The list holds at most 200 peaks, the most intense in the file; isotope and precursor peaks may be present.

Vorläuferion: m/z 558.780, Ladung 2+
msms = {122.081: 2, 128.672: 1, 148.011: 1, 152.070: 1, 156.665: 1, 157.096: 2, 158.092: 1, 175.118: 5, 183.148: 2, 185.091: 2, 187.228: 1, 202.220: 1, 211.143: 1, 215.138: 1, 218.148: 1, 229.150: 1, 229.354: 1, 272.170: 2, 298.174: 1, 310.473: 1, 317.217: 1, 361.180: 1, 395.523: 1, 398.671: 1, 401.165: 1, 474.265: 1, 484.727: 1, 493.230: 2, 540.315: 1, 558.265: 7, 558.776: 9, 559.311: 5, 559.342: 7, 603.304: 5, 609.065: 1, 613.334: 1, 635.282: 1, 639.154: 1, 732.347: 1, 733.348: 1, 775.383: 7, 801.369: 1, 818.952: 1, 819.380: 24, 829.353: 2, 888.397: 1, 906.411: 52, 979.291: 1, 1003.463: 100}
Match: IPSSEEIADR
Estimated confidence: 55%
Other candidates: IPSTDEIADR, probability 45%
Another sequence also explains some of the peaks.
Labelled peaks (first sequence): y1 = 175.118, y3 = 361.180, y4 = 474.265, y5 = 603.304, y6 = 732.347, y7 = 819.380, y8 = 906.411, y9 = 1003.463, b2 = 211.143, b3 = 298.174, y1-NH3 = 158.092, y7-H2O = 801.369, y8-H2O = 888.397, y9-H2O++ = 493.230, a2 = 183.148, parent++ = 558.776, internal PS-CO = 157.096, internal PS = 185.091, internal PSSE = 401.165

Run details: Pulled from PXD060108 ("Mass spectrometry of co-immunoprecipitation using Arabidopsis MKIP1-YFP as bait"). Sample: Arabidopsis thaliana. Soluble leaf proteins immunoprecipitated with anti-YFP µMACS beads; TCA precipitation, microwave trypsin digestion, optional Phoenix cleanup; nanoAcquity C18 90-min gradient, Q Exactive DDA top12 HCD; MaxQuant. The enzyme used for digestion was trypsin. Data acquired on Q Exactive. Processing: isotope clusters collapsed and converted to charge 1; other peaks left as measured.